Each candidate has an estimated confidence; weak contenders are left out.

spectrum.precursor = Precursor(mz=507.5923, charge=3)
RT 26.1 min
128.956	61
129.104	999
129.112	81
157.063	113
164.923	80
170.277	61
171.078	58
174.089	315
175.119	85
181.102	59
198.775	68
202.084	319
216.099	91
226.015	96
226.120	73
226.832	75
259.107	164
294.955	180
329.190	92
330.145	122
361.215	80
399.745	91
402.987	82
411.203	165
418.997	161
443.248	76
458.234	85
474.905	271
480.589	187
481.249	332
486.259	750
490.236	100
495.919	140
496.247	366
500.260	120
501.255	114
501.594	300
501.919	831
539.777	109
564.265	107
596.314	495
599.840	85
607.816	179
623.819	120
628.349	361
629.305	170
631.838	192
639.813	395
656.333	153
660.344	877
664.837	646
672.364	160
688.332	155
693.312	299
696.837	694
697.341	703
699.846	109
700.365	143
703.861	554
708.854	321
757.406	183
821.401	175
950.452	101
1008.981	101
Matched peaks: no ion series assigned
Proposed peptide: none found
Measured neutral mass: 1519.755 Da

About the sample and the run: Species sampled: Homo sapiens. For digestion, trypsin was used. The spectra were recorded with HCD fragmentation.